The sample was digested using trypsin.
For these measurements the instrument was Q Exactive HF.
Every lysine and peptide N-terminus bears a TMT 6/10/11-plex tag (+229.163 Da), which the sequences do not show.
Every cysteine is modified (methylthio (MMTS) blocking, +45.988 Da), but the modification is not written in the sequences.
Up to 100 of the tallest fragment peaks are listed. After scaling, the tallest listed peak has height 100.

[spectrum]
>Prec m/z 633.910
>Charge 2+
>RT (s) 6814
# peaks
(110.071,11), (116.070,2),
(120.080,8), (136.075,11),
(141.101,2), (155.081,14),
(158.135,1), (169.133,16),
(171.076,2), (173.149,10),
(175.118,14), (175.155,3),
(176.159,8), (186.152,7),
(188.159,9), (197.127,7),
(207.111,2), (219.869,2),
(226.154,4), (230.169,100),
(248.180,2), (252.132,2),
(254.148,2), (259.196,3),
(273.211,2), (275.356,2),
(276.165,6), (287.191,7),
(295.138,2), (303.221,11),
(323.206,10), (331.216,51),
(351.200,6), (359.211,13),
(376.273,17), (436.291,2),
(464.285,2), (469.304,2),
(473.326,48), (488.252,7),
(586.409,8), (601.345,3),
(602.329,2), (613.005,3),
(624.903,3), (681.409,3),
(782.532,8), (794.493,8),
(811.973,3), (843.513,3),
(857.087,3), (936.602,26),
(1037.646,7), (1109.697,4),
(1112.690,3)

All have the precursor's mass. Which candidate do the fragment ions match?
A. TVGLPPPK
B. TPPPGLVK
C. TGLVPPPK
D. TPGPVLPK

(D)

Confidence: very strong
Explained peaks:
* 230.169 = cleaved tag
* 252.132 = int PGP
* 254.148 = int GPV
* 303.221 = a1
* 331.216 = b1
* 351.200 = int PGPV
* 376.273 = y1
* 464.285 = int PGPVL
* 473.326 = y2
* 586.409 = y3
* 624.903 = parent-H2O^2+
* 681.409 = b5
* 782.532 = y5
* 794.493 = b6
* 936.602 = y7